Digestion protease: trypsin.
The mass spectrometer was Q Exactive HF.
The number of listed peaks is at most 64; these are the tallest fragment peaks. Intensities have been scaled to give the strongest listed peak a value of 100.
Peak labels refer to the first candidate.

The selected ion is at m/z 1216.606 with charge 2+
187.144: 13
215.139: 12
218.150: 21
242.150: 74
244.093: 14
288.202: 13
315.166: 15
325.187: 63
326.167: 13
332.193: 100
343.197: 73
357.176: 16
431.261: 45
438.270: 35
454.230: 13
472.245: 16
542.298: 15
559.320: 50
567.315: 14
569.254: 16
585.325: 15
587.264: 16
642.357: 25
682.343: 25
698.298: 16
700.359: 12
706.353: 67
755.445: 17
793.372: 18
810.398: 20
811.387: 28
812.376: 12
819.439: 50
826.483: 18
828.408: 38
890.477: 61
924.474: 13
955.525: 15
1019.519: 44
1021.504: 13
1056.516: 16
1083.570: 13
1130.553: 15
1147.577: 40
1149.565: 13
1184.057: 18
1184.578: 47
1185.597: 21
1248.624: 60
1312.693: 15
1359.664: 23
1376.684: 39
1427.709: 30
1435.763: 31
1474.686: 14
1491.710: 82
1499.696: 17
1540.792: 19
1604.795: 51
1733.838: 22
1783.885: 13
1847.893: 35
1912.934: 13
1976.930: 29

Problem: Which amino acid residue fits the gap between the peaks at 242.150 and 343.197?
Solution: Observed 101.047, residue mass 101.048, matched to threonine (T).

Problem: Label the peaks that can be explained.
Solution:
- 332.193: y3
- 1491.710: y13
- 242.150: b2
- 343.197: b3
- 706.353: y6
- 325.187: b3-H2O
- 890.477: y8
- 1248.624: y11
- 1604.795: y14
- 559.320: y5
- 819.439: y7
- 1184.578: b10
- 431.261: y4
- 1019.519: y9
- 1147.577: y10
- 1376.684: y12
- 828.408: b7
- 438.270: b4-H2O
- 1847.893: y16
- 1427.709: y13-CH4SO
- 1976.930: y17
- 811.387: b7-NH3
- 642.357: y6-CH4SO
- 682.343: b6-NH3
- 1359.664: y12-NH3
- 1733.838: y15
- 218.150: y2
- 810.398: b7-H2O
- 1540.792: y14-CH4SO
- 826.483: y8-CH4SO
- 755.445: y7-CH4SO
- 1056.516: b9
- 357.176: internal IEN
- 585.325: b5
- 955.525: y9-CH4SO
- 1130.553: y10-NH3
- 315.166: y3-NH3
- 542.298: y5-NH3
- 1312.693: y12-CH4SO
- 244.093: internal EN
- 567.315: b5-H2O
- 1474.686: y13-NH3
- 187.144: internal TI-CO
- 1783.885: y16-CH4SO
- 1912.934: y17-CH4SO
- 924.474: b8-NH3
- 326.167: b3-NH3
- 215.139: internal TI

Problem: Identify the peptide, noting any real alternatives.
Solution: IQTIENELDQTQEALM(ox)QVNAK [high]

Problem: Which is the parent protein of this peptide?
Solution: Tropomyosin (A0A7M7HC38), residues 50 to 70; number of other genes with the same peptide: 13.